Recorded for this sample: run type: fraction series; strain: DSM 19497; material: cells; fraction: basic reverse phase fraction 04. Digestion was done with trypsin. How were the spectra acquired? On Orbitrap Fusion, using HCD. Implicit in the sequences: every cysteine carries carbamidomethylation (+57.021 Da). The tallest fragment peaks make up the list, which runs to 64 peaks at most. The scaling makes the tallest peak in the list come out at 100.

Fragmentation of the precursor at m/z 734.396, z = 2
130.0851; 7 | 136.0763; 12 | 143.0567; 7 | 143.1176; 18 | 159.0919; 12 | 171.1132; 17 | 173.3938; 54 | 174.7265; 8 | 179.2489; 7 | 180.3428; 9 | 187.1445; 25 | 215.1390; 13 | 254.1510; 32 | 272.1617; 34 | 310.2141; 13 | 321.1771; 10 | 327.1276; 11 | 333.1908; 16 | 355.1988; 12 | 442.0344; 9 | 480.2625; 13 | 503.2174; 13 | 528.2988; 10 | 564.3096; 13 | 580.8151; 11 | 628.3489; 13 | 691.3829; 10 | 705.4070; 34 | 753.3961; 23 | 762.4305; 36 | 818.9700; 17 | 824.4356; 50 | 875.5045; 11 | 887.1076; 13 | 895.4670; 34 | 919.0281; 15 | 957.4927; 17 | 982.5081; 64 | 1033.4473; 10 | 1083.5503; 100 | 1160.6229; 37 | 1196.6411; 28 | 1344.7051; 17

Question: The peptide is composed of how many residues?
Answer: Residue count: 14.

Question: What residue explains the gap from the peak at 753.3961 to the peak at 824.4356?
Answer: The gap amounts to 71.0395; the matching residue is alanine (A) at residue mass 71.0371.

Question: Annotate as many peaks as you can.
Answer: 333.1908 is y2, 480.2625 is y3, 753.3961 is y6, 824.4356 is y7, 895.4670 is y8, 982.5081 is y9, 1083.5503 is y10, 1196.6411 is y11, 171.1132 is b2, 272.1617 is b3, 130.0851 is y1-NH3, 254.1510 is b3-H2O, 143.1176 is a2, 187.1445 is int IT-CO, 215.1390 is int IT, 159.0919 is imm W

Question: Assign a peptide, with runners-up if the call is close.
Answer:
#1 GITITSAATTAFWK: confident

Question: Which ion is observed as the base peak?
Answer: Peak at m/z 1083.5503, assigned y10: the last 10 residues (TSAATTAFWK), charge 1+.

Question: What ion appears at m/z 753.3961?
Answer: The signal at m/z 753.3961 is annotated y6: the last 6 residues (TTAFWK), charge 1+.